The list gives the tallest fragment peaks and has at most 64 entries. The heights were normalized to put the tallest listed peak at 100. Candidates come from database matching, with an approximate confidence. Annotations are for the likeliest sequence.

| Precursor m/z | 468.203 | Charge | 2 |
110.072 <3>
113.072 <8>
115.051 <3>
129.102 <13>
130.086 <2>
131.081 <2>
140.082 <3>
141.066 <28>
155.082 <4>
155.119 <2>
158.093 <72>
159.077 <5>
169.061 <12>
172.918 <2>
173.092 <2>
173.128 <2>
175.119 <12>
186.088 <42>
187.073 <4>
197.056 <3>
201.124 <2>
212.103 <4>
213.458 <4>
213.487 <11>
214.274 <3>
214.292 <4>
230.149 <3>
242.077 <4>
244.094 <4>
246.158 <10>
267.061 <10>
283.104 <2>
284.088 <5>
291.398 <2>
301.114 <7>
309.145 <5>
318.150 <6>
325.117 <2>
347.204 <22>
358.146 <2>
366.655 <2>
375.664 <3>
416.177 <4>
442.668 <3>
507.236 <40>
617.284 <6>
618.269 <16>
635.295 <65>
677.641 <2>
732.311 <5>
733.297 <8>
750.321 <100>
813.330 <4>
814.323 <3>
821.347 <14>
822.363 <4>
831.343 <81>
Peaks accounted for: 155.082 -> internal TA-18; 158.093 -> a2; 159.077 -> internal AD-28; 169.061 -> b2-17; 173.092 -> internal TA; 175.119 -> y1; 186.088 -> b2; 187.073 -> internal AD; 244.094 -> internal DQ; 246.158 -> y2; 283.104 -> b3-18; 284.088 -> b3-17; 301.114 -> b3; 309.145 -> y5-18(2+); 318.150 -> y5(2+); 347.204 -> y3; 366.655 -> y6-18(2+); 375.664 -> y6(2+); 507.236 -> y4; 617.284 -> y5-18; 618.269 -> y5-17; 635.295 -> y5; 732.311 -> y6-18; 733.297 -> y6-17; 750.321 -> y6
First choice: NADQC[+57.0215]TAR (confidence 0.99)
Modifications: carbamidomethylation on C5; Calculated mass: 934.3927 Da; Share of listed intensity explained: 66%; Backbone bonds with an ion: 6 of 7; Specificity: one end was not made by the enzyme

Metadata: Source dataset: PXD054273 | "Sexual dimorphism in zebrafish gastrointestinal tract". The sample analysed here came from Danio rerio. Label-free proteomics of the zebrafish gastrointestinal tract to identify proteins underlying sexual dimorphism in digestion, absorption and drug metabolism. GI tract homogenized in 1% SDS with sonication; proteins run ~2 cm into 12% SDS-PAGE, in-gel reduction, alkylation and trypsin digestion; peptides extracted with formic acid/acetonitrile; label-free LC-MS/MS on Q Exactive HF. Recorded for this sample: material: gastrointestinal tract. Protease: trypsin. Fragmentation was carried out by HCD, with Q Exactive HF as the instrument.